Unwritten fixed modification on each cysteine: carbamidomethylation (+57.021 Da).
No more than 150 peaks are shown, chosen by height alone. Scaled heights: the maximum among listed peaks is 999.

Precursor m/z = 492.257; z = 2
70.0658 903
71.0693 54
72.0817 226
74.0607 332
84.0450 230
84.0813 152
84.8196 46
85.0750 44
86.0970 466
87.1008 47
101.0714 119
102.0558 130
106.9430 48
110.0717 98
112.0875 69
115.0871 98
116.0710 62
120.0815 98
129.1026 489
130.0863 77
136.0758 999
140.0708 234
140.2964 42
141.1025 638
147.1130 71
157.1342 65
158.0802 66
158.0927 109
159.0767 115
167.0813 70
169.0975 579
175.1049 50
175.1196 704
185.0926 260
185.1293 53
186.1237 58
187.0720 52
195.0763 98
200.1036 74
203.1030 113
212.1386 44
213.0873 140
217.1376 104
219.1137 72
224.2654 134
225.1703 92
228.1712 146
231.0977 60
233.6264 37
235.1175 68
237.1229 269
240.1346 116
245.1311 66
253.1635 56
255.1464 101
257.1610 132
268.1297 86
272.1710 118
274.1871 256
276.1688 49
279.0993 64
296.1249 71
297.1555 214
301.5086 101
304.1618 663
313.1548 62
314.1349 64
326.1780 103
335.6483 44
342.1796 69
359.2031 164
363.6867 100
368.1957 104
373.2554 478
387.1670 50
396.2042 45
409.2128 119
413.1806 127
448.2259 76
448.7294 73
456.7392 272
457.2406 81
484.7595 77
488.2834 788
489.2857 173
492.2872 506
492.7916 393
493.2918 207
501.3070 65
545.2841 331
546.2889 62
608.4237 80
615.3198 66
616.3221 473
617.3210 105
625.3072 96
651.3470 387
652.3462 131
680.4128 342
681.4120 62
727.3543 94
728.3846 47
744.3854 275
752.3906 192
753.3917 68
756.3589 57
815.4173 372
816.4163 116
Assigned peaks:
  175.1196 y1+
  272.1710 y2+
  359.2031 y3+
  545.2841 y4+
  616.3221 y5+
  744.3854 y6+
  815.4173 y7+
  456.7392 y8++
  169.0975 b2+
  240.1346 b3+
  368.1957 b4+
  625.3072 b6+
  158.0927 y1-NH3+
  255.1464 y2-NH3+
  342.1796 y3-NH3+
  727.3543 y6-NH3+
  363.6867 y6-H2O++
  448.2259 y8-NH3++
  141.1025 a2+
  212.1386 a3+
  297.1555 internal PAQ
  70.0658 imm. P
  84.0450 imm. Q-NH3
  101.0714 imm. Q
  112.0875 imm. R-NH3
  71.0693 imm. P isotope
  448.7294 y8-NH3++ isotope
  457.2406 y8++ isotope
  546.2889 y4+ isotope
  617.3210 y5+ isotope
  816.4163 y7+ isotope
ID: APAQAWSPR (prob. 0.99)
Elemental formula: C44H66N14O12
Monoisotopic mass: 982.4985 Da
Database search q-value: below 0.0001
Measured neutral mass: 982.499 Da

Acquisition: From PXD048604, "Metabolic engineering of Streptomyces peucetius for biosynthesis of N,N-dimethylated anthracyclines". Organism: Streptomyces peucetius subsp. caesius. The protein sample was treated with trypsin for digestion. MS2 spectra: HCD, acquired on Q Exactive HF.